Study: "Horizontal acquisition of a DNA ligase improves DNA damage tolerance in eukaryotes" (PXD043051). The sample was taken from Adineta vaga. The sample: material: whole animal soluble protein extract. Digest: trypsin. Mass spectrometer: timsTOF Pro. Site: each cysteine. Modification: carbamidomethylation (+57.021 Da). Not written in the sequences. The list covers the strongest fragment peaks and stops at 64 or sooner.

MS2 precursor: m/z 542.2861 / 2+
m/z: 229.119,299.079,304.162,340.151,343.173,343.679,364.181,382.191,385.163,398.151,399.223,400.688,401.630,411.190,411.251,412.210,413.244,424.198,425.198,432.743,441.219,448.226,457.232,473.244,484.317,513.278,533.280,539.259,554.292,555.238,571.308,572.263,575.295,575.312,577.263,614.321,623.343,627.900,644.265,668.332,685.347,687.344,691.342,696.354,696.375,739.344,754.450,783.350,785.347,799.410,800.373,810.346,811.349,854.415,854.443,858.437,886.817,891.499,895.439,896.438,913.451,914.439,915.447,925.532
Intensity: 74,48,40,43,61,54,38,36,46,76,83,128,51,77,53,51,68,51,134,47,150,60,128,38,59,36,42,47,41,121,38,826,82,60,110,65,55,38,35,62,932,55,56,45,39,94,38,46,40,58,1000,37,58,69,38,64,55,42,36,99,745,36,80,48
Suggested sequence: AVLDIMHER [confident, 99%]
Molecular formula: C46H78N14O14S
Precursor error: +3.1 ppm
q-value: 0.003
Termini: one end was not made by the enzyme
Residues whose order the peaks leave open: A1-V2, E8-R9
Explained peaks: y(2) (304.162); y(3) (441.219); y(4) (572.263); y(5) (685.347); y(5)^2+ (343.173); y(6) (800.373); y(6)^2+ (400.688); y(7) (913.451); y(7)^2+ (457.232); b(4) (399.223); y(3)-NH3 (424.198); y(4)-NH3 (555.238); y(6)-NH3 (783.350); y(7)-H2O (895.439); y(7)-NH3 (896.438); y(7)-H2O^2+ (448.226); precursor-H2O^2+ (533.280); int LD (229.119); int IMH (382.191); int MHE (398.151); int LDIM (473.244)